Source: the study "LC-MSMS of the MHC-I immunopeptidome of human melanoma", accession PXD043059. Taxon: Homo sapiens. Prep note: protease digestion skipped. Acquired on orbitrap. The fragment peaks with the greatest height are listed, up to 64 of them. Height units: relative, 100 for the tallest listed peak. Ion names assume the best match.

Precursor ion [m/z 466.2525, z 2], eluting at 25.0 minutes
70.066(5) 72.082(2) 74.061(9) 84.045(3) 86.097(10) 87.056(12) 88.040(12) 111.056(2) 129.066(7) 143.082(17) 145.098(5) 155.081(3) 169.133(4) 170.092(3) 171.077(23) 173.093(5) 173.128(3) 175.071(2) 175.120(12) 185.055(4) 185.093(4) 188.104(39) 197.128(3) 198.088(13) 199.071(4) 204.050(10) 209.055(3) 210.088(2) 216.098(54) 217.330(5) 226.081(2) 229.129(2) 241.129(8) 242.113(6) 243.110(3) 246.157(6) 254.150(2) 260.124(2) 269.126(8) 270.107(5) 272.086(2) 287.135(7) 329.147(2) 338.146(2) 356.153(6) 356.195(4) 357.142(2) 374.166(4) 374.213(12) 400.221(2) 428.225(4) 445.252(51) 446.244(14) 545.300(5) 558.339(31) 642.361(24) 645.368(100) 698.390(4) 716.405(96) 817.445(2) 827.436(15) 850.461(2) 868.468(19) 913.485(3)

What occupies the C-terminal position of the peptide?
The residue is arginine (R).

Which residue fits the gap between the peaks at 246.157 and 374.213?
It works out to 128.056, which fits glutamine (Q) (residue mass 128.059).

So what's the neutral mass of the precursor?
Mass (neutral) 930.490 Da, computed as (m/z − 1.00728) × 2.

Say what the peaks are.
175.12 y1 +R | 246.16 y2 +A | 374.21 y3 +Q | 445.25 y4 +A | 558.34 y5 +I | 645.37 y6 +S | 716.41 y7 +A | 817.45 y8 +T | 216.10 b2 +NT | 287.14 b3 +A | 374.17 b4 +S | 229.13 y2-NH3 | 428.23 y4-NH3 | 698.39 y7-H2O | 400.22 y8-H2O 2+ | 198.09 b2-H2O | 199.07 b2-NH3 | 269.13 b3-H2O | 270.11 b3-NH3 | 356.15 b4-H2O | 357.14 b4-NH3 | 87.06 a1 | 188.10 a2 | 145.10 TA-CO internal | 155.08 TA-H2O internal | 173.09 TA internal | 242.11 TAS-H2O internal | 260.12 TAS internal | 74.06 T immonium | 84.05 Q-NH3 immonium | 86.10 L/I immonium

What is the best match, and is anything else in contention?
#1 NTASIAQAR, almost certain, 99%

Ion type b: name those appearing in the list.
b2, b3 and b4.

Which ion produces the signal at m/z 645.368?
The identity of the m/z 645.368 peak is y6: the last 6 residues (SIAQAR), charge 1+.